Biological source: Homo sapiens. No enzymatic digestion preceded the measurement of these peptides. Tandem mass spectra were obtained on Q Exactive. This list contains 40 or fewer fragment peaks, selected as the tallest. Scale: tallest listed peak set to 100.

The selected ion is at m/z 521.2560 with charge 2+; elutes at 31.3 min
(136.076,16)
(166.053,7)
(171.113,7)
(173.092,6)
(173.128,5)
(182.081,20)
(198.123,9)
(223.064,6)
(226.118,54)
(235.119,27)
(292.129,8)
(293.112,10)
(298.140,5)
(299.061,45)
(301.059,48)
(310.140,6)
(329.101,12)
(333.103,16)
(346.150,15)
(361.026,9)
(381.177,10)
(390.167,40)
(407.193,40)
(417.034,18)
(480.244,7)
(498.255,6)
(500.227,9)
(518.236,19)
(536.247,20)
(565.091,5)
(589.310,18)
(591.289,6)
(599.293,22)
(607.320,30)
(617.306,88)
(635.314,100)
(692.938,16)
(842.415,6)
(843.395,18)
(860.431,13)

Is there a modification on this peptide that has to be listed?
The answer is no.

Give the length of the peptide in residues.
9 residues.

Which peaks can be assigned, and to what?
mz,ion
136.08,immonium Y
173.09,int AT
182.08,y1
198.12,int PQ-CO
226.12,int PQ
235.12,b2
292.13,y2-H2O
293.11,y2-NH3
298.14,int PEA
310.14,y2
346.15,b3-H2O
390.17,y3-NH3
407.19,y3
498.26,int PEATV
518.24,b5-H2O
536.25,b5
607.32,a6
617.31,b6-H2O
635.31,b6
842.42,b8-H2O
843.40,b8-NH3
860.43,b8

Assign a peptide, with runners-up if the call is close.
HPEATVPQY (almost certain, 99%)

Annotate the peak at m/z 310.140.
For m/z 310.140, the assignment is y2: the last 2 residues (QY), charge 1+.